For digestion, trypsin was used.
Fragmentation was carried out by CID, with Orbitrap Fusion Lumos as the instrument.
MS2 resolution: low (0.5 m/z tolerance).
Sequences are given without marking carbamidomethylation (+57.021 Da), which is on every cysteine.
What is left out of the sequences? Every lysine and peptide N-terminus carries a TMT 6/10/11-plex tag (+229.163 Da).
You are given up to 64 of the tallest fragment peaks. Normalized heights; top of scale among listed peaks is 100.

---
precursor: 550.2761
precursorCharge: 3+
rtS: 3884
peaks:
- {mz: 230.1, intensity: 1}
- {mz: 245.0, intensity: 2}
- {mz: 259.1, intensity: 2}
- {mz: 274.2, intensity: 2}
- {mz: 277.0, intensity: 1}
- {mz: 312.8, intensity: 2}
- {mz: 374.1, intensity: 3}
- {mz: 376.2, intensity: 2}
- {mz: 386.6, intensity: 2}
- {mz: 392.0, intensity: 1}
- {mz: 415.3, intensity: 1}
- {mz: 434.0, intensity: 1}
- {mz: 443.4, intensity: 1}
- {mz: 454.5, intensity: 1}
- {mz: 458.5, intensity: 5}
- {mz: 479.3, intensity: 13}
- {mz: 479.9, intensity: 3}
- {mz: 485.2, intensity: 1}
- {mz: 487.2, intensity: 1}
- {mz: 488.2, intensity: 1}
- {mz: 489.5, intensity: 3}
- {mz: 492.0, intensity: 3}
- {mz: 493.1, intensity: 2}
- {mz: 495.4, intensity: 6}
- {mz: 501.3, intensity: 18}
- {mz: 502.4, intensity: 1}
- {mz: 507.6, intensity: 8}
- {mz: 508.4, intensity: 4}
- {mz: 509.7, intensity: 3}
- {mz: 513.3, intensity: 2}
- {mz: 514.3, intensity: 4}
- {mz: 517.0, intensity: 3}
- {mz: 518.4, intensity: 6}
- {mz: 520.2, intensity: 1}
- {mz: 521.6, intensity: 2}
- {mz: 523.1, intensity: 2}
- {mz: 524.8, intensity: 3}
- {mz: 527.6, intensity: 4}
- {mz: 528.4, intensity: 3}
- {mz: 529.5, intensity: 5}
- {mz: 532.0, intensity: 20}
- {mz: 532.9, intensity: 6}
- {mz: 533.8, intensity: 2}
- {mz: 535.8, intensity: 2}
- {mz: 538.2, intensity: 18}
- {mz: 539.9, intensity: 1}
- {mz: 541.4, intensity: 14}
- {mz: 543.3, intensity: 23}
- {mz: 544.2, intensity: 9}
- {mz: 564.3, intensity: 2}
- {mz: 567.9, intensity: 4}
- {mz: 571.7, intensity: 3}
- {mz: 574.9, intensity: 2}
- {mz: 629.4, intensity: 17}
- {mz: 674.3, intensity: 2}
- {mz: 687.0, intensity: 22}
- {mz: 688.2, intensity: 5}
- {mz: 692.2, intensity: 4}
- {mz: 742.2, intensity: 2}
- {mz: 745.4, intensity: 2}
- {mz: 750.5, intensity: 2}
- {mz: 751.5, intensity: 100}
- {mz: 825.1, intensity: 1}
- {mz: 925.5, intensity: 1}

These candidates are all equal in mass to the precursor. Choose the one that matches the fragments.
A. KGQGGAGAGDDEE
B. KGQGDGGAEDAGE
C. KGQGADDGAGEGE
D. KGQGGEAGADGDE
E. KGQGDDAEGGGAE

A, namely KGQGGAGAGDDEE. Count of matched b and y ions: 14 for A, 8 for B, 5 for C, 6 for D and 4 for E.

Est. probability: 99%
Marked peaks: 564.3: y5 | 692.2: y7 +GA | 479.3: b6^2 | 507.6: b7^2 +G | 543.3: b8^2 +A | 629.4: b10^2 +GD | 687.0: b11^2 +D | 751.5: b12^2 +E | 374.1: y3-18